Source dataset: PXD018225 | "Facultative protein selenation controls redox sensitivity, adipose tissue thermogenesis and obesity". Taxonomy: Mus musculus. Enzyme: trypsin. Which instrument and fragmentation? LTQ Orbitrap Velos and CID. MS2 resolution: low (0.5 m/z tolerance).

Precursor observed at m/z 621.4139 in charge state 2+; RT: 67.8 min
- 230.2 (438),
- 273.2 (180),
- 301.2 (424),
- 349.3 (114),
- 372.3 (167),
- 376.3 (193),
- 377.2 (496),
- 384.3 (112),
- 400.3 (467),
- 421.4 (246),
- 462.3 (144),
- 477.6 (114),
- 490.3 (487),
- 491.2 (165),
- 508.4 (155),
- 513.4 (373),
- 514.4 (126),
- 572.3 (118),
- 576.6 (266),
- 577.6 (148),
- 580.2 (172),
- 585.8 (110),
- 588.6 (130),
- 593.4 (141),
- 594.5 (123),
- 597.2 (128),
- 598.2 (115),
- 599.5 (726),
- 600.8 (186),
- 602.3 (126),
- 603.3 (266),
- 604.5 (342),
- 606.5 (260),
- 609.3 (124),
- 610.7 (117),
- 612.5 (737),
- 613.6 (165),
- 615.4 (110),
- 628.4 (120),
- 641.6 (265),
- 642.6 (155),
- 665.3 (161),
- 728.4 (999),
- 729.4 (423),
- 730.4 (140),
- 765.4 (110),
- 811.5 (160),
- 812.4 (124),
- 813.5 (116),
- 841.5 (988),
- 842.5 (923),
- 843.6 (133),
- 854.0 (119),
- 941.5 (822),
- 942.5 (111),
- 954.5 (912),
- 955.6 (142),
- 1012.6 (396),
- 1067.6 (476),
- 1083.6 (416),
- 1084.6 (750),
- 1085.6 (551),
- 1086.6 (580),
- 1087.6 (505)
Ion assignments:
628.4 y5+
729.4 y6+
842.5 y7+
941.5 y8+
301.2 b1+
400.3 b2+
513.4 b3+
728.4 b5+
841.5 b6+
954.5 b7+
1067.6 b8+
384.3 y3-NH3+
273.2 a1+
372.3 a2+
612.5 precursor-H2O++
730.4 y6+ isotope
843.6 y7+ isotope
942.5 y8+ isotope
955.6 b7+ isotope
Possible sequences:
#1 [TMT6plex]-AVLTNILLR (prob. 0.99)
Modifications: a TMT 6/10/11-plex tag on the N-terminus
Formula: C54[13C]4H105N14[15N]O14
Calculated mass: 1240.8070 Da
Intensity explained: 44%
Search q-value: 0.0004
From protein: Actin filament-associated protein 1 (Afap1, Q80YS6)
Organism: Mus musculus
Observed mass: 1240.813 Da